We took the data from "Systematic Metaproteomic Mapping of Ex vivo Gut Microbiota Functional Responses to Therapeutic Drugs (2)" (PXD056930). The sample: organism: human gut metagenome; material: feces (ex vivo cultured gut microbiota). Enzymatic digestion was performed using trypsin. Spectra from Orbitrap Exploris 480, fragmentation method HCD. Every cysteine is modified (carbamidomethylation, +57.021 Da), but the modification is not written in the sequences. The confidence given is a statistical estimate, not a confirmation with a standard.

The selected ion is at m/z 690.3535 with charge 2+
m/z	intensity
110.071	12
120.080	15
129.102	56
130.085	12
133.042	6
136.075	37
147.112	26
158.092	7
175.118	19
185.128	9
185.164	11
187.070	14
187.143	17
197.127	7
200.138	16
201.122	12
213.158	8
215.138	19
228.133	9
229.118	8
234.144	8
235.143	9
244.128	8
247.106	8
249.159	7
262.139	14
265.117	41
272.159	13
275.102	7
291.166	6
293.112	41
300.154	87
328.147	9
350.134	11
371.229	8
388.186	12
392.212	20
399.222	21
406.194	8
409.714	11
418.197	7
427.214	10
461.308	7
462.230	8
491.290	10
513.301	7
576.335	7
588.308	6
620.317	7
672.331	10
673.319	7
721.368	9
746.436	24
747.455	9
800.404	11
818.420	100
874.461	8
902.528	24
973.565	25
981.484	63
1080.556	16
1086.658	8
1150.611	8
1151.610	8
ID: ADIVYPTEVTSGK (almost certain)
Explained intensity: 54%
Precursor neutral mass: 1378.692 Da
Order not shown by the fragments: A1-D2, E8-V9, S11-G12
Fragment ions: 129.102 -> y1-H2O; 130.085 -> y1-NH3; 136.075 -> imm Y; 147.112 -> y1; 185.164 -> int. IV-CO; 187.070 -> b2; 201.122 -> int. VT; 213.158 -> int. IV; 229.118 -> int. DI; 272.159 -> a3; 291.166 -> y3; 300.154 -> b3; 328.147 -> int. PTE; 371.229 -> a4; 392.212 -> y4; 399.222 -> b4; 409.714 -> y8^2; 427.214 -> int. PTEV; 620.317 -> y6; 721.368 -> y7; 800.404 -> y8-H2O; 818.420 -> y8; 981.484 -> y9; 1080.556 -> y10